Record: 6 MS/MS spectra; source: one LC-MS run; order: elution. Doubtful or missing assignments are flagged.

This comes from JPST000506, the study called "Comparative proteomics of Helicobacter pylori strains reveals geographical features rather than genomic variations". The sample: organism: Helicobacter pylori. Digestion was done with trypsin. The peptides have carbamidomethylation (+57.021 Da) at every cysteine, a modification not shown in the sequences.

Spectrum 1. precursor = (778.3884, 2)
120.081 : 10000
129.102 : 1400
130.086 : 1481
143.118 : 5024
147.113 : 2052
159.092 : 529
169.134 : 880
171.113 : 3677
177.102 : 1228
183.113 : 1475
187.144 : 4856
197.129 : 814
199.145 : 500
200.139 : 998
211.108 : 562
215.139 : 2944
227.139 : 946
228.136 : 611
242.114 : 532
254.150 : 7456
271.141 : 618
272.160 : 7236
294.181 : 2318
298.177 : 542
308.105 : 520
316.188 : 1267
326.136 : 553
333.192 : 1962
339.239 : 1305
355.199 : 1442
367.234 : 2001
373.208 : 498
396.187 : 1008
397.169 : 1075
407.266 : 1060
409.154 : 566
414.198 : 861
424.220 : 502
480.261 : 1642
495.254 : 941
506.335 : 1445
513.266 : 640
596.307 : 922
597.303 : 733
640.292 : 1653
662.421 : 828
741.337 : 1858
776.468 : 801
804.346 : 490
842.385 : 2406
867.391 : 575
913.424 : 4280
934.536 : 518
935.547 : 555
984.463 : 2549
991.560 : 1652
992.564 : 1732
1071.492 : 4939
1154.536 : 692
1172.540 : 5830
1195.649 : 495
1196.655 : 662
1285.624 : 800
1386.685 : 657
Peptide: no peptide assigned
Seems to contain ions of: GITITSAATTCFWK (2+), giving y1 147.113, b2 171.113, b3 272.160, y2 333.192, y3 480.261, y4 640.292, y5 741.337, y6 842.385, y7 913.424, y8 984.463, y9 1071.492, y10 1172.540, y11 1285.624

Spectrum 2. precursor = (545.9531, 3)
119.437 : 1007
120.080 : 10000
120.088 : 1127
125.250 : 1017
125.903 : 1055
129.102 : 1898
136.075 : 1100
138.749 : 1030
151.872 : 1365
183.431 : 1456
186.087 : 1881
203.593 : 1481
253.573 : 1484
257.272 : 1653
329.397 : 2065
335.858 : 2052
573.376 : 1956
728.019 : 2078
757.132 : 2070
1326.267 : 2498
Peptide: no peptide assigned

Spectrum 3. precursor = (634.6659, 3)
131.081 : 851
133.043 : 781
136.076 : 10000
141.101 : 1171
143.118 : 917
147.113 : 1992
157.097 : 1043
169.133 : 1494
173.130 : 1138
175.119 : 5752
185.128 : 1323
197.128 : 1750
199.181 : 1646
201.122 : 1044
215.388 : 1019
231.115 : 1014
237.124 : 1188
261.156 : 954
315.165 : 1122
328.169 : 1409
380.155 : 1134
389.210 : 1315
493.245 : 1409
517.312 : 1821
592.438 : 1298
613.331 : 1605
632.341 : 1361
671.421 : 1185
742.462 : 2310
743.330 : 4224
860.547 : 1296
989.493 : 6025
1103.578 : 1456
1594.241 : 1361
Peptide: KMNPVMVLDEIDKVDR (prob. 0.90)
Modified residues: none | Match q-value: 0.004 | Organism: Helicobacter pylori | Order not shown by the fragments: K1-L8, D9-I11, V14-D15
Ions assigned:
mz,ion
175.119,y1
389.210,y3
517.312,y4
632.341,y5
989.493,y8
328.169,internal PVM

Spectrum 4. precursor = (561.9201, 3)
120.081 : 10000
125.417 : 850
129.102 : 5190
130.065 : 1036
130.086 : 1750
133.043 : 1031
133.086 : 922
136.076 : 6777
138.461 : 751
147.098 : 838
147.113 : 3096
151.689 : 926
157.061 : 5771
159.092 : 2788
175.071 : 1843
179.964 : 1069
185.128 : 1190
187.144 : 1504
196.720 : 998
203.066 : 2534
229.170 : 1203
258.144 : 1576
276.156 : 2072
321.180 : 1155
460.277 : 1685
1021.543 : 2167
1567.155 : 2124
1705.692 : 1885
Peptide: SDCYHLDFWALEK (prob. 0.90)
Modified residues: only the fixed ones | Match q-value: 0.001 | Organism: Helicobacter pylori | Order not shown by the fragments: S1-D2, C3-H5, L6-W9, A10-L11
Ions assigned:
mz,ion
147.113,y1
276.156,y2
460.277,y4
1021.543,y8
203.066,b2
129.102,y1-H2O
130.086,y1-NH3
258.144,y2-H2O
175.071,a2
185.128,internal AL
120.081,imm. F
133.043,imm. C(cam)
136.076,imm. Y
159.092,imm. W

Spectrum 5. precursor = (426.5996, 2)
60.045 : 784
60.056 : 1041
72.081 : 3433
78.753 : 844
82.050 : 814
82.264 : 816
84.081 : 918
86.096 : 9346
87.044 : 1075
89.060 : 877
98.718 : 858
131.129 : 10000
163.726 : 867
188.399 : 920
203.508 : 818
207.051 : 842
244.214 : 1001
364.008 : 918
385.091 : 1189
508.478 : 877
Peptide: unknown

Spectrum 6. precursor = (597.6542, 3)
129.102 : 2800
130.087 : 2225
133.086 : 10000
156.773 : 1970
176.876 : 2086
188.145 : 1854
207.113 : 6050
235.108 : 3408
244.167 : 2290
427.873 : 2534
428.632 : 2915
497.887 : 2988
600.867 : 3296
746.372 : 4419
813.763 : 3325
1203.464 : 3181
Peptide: SFAPMLLATINNSIGNK (prob. 0.60)
Ions assigned:
mz,ion
746.372,y7
235.108,b2
129.102,y1-H2O
130.087,y1-NH3
207.113,a2